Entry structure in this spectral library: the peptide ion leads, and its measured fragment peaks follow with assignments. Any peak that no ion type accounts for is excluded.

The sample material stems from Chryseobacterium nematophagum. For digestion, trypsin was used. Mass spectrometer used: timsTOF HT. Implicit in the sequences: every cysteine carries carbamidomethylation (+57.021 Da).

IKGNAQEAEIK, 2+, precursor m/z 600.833
389.245,0.014 (y(3))
460.275,0.066 (y(4))
484.286,0.022 (b(5))
535.778,0.053 (y(10)-NH3(2+))
589.321,0.051 (y(5))
591.828,0.040 (precursor-H2O(2+))
612.346,0.014 (b(6))
717.376,0.099 (y(6))
741.393,0.023 (b(7))
788.417,0.155 (y(7))
812.429,0.012 (b(8))
902.462,0.095 (y(8))
924.446,0.053 (b(9)-NH3)
941.466,0.212 (b(9))
959.480,0.883 (y(9))
1036.538,0.013 (b(10)-H2O)
1054.549,0.048 (b(10))
1070.550,0.031 (y(10)-NH3)
1087.576,0.762 (y(10))
1200.660,1.000 (precursor)
Certainty: 99%

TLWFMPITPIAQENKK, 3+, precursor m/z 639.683
306.161,0.189 (internal WF-CO)
334.153,0.101 (internal WF)
401.218,0.063 (b(3))
442.230,0.065 (internal IAQE)
514.791,0.107 (y(9)(2+))
530.275,0.052 (b(4)-H2O)
548.289,0.111 (b(4))
653.326,0.041 (internal PIAQEN)
661.311,0.039 (b(5)-H2O)
679.332,0.041 (b(5))
685.378,0.255 (y(12)(2+))
717.392,0.196 (y(6))
776.384,0.062 (b(6))
830.477,0.044 (y(7))
909.506,0.059 (y(8)-H2O)
927.528,0.890 (y(8))
1028.573,0.269 (y(9))
1141.657,0.041 (y(10))
1220.709,0.088 (y(11)-H2O)
1238.718,1.000 (y(11))
1516.806,0.072 (y(13))
1685.863,0.284 (y(14)-NH3)
Certainty: 99%